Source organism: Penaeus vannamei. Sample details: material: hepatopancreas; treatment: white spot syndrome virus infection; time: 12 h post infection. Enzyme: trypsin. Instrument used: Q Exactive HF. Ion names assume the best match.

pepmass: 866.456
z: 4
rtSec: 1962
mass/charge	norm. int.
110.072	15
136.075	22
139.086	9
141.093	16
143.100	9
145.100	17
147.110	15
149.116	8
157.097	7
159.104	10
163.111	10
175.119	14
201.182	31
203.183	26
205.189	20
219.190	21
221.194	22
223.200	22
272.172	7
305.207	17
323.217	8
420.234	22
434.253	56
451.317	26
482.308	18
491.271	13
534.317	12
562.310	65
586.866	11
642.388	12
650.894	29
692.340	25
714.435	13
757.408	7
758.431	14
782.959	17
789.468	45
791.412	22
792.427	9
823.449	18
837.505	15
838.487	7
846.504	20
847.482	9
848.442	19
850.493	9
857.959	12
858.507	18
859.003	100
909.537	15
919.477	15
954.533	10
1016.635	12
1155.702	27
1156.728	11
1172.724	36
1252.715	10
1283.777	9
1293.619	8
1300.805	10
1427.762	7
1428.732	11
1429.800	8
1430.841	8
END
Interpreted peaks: 451.317 is y1; 714.435 is y8²⁺; 782.959 is y9²⁺; 847.482 is y10²⁺; 954.533 is y12²⁺; 420.234 is b1; 491.271 is b2; 692.340 is b4; 791.412 is b5; 848.442 is b6; 919.477 is b7; 1293.619 is b11; 838.487 is y10-H2O²⁺; 110.072 is Imm-H; 136.075 is Imm-Y
Likeliest peptide: [iTRAQ8plex]-DASNVGATDTGYVDVEHGSESALK[iTRAQ8plex]K[iTRAQ8plex]
Match confidence: 99%
PTMs: an iTRAQ 8-plex tag on the N-terminus, an iTRAQ 8-plex tag on K24 and an iTRAQ 8-plex tag on K25 | Elemental formula: C127[13C]21H240N39[15N]3O52 | Share of listed intensity explained: 21% | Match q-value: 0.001 | Peptide ends: one end was not made by the enzyme | Order not shown by the fragments: S3-N4, T8-G11, Y12-V13, D14-V15, G18-K24